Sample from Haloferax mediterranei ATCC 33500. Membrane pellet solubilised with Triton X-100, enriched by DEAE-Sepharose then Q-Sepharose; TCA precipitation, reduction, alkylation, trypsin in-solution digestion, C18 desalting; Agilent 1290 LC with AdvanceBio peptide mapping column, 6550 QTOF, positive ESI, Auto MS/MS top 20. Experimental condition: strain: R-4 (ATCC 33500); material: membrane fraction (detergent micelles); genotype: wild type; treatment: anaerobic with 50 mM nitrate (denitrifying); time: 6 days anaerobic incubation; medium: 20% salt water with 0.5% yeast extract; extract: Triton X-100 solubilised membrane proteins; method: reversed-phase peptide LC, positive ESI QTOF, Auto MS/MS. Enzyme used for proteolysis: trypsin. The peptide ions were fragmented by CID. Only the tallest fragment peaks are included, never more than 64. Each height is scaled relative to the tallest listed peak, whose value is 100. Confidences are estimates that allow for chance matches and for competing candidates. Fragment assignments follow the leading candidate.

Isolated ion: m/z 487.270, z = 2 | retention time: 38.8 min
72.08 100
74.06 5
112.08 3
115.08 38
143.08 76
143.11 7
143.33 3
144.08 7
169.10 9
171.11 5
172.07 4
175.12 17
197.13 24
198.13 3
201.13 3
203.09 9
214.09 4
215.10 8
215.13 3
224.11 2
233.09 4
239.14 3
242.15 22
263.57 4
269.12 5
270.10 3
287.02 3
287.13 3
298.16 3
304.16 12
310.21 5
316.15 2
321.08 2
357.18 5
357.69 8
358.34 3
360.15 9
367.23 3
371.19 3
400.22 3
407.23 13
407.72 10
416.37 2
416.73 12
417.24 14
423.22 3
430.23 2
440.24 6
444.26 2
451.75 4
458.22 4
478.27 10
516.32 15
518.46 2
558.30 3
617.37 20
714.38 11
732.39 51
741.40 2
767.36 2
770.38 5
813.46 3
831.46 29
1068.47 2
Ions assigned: 72.08: imm. V | 74.06: imm. T | 143.08: b2 | 171.11: internal AV | 175.12: y1 | 215.10: internal VD | 242.15: b3 | 304.16: y2 | 357.18: b4 | 357.69: y6-H2O++ | 400.22: y3-NH3 | 407.23: y7-H2O++ | 407.72: y7-NH3++ | 417.24: y3 | 430.23: a5 | 451.75: y8++ | 458.22: b5 | 478.27: precursor-H2O++ | 516.32: y4 | 617.37: y5 | 714.38: y6-H2O | 732.39: y6 | 813.46: y7-H2O | 831.46: y7
Interpretation: AAVDTVLER - 99%
Elemental formula: C41H72N12O15
Calculated mass: 972.5240 Da
Bond coverage: 8 of 8
Organism: Haloferax mediterranei
Residues the ladder does not order: none